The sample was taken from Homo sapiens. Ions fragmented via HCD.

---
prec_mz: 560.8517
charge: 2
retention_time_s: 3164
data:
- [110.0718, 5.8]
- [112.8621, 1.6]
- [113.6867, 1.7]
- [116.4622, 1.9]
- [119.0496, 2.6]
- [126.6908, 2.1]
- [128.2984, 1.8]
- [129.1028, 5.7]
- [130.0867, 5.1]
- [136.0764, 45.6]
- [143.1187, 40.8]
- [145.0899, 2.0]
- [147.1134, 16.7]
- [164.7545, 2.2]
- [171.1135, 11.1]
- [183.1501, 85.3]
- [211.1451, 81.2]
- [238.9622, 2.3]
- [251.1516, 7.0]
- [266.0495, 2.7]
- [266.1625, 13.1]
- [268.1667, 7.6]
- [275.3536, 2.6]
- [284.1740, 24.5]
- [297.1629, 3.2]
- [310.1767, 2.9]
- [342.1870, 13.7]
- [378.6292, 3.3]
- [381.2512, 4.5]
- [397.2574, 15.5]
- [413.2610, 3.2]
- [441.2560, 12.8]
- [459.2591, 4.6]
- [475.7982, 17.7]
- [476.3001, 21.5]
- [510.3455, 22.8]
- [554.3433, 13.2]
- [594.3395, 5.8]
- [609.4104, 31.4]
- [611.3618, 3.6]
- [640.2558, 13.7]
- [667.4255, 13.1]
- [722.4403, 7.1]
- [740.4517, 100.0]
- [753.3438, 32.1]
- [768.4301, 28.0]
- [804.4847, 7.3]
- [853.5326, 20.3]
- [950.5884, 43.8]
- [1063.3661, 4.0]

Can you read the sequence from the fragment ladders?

The precursor m/z of 560.8517 at charge 2+ translates to a neutral mass of 1119.689 Da.

y series, C-terminal end first, starting from the mass of water plus a proton (19.018):
y1 147.1134: +128.0956 = K
y2 284.1740: +137.0606 = H
y3 397.2574: +113.0834 = L/I
y4 510.3455: +113.0881 = L/I
y5 609.4104: +99.0649 = V
y6 740.4517: +131.0413 = M
y7 853.5326: +113.0809 = L/I
y8 950.5884: +97.0558 = P
Last y ion to MH+: 170.11 = possibly A + V, or G + L/I

b ladder, read from the N-terminal end, beginning with a proton (1.007):
b2 171.1135: +170.1062 = possibly A + V, or G + L/I
b3 268.1667: +97.0532 = P
b4 381.2512: +113.0845 = L/I
b6 611.3618: +230.1106 = possibly M + V

Putting the steps together: (170.1062 Da)PLMVLLHK. This is not a full sequence. Leu and Ile weigh the same, so both are written L.

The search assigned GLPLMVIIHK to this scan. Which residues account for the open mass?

170.1062 = GL (calculated 170.106)
Total: 1119.684 Da calculated, 1119.689 Da from the precursor.

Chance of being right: 0.99
What each peak is:
mz,ion
110.07,immonium H
129.10,y1-H2O
130.09,y1-NH3
143.12,a2
147.11,y1
171.11,b2
183.15,int. LP-CO
211.15,int. LP
251.15,int. IH
266.16,y2-H2O
268.17,b3
284.17,y2
342.19,int. PLM
381.25,b4
397.26,y3
441.26,int. PLMV
475.80,y8++
510.35,y4
554.34,int. PLMVI
609.41,y5
611.36,b6
667.43,int. PLMVII
740.45,y6
853.53,y7
950.59,y8